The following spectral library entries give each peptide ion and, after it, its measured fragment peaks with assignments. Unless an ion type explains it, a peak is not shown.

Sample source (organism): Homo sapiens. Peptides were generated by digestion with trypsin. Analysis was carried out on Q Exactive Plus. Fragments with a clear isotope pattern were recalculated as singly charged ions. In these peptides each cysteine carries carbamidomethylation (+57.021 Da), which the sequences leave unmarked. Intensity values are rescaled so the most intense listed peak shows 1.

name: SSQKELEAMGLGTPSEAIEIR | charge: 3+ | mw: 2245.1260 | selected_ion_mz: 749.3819
# mz	rel_int	ion
101.071	0.028	immonium Q
102.055	0.023	immonium E
104.053	0.071	immonium M
159.077	0.027	internal-GT
171.113	0.028	internal-GL
175.119	0.029	y1+
288.203	0.048	y2+
417.246	0.029	y3+
530.326	0.023	y4+
601.370	0.040	y5+
673.353	0.035	b6+
730.409	0.028	y6+
802.396	0.052	b7+
817.440	0.067	y7+
873.430	0.136	b8+
914.493	1.000	y8+
997.531	0.025	y9-H2O+
1004.478	0.049	b9+
1015.543	0.087	y9+
1043.475	0.036	b10-H2O+
1054.550	0.213	y10-H2O+
1061.492	0.279	b10+
1072.564	0.242	y10+
1174.582	0.026	b11+
1242.670	0.026	y12+
1332.645	0.025	b13+
$$$$
Reliability: firm

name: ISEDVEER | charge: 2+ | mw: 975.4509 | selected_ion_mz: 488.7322
# mz	rel_int	ion
102.055	0.057	immonium E
173.128	0.202	a2+
175.119	0.075	y1+
183.113	0.044	b2-H2O+
201.123	0.169	b2+
217.082	0.029	internal-SE
245.076	0.023	internal-ED
304.161	0.078	y2+
312.155	0.022	b3-H2O+
433.204	0.093	y3+
532.272	0.152	y4+
647.298	0.213	y5+
758.328	0.031	y6-H2O+
776.340	0.497	y6+
863.372	1.000	y7+
$$$$
Reliability: firm

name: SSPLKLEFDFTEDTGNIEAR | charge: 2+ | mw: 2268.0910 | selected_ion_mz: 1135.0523
# mz	rel_int	ion
175.119	0.014	y1+
246.155	0.018	y2+
254.115	0.012	b3-H2O+
272.124	0.010	b3+
339.239	0.047	internal-PLK
375.199	0.017	y3+
385.208	0.016	b4+
608.381	0.011	b6-H2O+
626.388	0.043	b6+
755.429	0.033	b7+
760.392	0.030	y7+
1004.474	0.016	y9+
1017.532	0.015	b9+
1105.501	0.015	y10+
1252.583	0.042	y11+
1367.603	0.037	y12+
1514.684	0.058	y13+
1643.716	0.076	y14+
1756.797	0.082	y15+
1884.906	0.046	y16+
2095.031	0.116	y18+
2269.099	1.000	parent+
$$$$
Reliability: firm